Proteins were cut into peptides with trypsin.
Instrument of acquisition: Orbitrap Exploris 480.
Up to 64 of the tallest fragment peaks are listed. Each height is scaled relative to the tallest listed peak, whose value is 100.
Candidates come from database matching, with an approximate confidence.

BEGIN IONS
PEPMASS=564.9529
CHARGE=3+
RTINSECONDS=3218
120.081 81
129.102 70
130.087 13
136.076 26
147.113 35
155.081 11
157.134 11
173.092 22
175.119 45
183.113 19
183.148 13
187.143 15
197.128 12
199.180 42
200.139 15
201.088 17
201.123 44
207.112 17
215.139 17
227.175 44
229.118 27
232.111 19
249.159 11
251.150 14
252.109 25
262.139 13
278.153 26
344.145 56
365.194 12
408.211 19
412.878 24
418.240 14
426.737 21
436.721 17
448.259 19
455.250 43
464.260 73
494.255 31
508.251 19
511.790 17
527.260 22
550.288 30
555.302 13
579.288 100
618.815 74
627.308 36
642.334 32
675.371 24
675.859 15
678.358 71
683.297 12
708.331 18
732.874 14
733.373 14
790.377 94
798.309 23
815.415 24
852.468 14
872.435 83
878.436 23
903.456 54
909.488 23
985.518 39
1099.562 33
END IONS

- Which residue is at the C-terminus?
  Arginine, R.

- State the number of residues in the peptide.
  15 residues.

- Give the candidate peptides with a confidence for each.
  LDDIHNIGHVDAAFR, 99%

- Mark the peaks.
  120.081,imm(F)
175.119,y1
201.123,a2
229.118,b2
251.150,int. IH
252.109,int. HN
344.145,b3
365.194,int. IHN
408.211,y7++
436.721,y8++
464.260,y4
508.251,b9++
527.260,y14+++
550.288,y10++
579.288,y5
618.815,y11++
678.358,y6
708.331,b6
732.874,y13++
733.373,y13++ isotope
790.377,y14++
815.415,y7
872.435,y8
878.436,b8
985.518,y9
1099.562,y10